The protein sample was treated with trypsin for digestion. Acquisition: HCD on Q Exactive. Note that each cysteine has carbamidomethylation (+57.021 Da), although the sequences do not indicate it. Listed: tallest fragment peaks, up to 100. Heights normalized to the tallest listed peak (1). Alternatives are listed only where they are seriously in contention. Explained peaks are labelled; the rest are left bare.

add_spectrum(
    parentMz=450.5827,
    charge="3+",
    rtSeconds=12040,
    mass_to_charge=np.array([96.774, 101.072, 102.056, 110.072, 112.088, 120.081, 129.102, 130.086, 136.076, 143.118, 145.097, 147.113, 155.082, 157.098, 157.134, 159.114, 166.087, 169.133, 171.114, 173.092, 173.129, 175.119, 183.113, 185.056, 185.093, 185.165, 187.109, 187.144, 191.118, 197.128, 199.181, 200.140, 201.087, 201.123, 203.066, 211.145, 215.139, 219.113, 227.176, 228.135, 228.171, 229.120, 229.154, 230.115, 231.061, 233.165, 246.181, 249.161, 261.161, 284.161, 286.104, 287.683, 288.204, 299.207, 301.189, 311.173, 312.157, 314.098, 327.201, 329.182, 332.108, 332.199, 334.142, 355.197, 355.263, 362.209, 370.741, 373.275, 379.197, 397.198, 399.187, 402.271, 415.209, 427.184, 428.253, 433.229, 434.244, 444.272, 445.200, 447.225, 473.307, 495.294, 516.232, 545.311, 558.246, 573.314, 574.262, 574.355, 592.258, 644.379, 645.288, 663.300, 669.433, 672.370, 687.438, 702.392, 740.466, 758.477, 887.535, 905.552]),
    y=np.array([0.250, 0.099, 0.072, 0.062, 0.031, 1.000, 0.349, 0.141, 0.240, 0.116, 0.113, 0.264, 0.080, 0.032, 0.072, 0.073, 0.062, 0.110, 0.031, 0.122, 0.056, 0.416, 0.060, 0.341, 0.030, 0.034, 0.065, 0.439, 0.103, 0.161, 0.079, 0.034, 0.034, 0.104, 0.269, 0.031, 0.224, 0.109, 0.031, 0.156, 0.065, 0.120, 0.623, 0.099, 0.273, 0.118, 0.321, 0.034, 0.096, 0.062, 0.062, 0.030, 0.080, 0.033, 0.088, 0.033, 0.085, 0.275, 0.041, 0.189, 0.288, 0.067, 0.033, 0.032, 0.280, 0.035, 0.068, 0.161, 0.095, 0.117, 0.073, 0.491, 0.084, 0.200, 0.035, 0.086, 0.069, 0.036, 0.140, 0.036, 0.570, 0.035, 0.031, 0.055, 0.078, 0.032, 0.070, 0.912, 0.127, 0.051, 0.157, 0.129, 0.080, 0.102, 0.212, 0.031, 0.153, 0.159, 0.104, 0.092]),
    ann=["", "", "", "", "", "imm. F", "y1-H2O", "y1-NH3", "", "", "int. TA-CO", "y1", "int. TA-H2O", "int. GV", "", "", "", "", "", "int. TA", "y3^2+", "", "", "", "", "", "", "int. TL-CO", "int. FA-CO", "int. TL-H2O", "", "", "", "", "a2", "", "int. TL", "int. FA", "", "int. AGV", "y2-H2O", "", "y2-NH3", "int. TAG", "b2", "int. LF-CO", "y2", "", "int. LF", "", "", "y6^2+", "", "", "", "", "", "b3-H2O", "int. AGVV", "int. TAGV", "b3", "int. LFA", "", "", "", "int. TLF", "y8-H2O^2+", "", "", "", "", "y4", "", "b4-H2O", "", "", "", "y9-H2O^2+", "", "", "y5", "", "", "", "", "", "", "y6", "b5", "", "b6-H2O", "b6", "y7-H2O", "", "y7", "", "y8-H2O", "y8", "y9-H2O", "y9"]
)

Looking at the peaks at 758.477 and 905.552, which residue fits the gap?
With a residue mass of 147.068, phenylalanine (F) matches the gap of 147.075.

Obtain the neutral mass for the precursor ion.
1348.726 Da; that is (m/z − 1.00728) times 3.

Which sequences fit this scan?
DDTLFALTAGVVK (near certain)

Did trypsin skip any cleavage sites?
Missed sites: 0.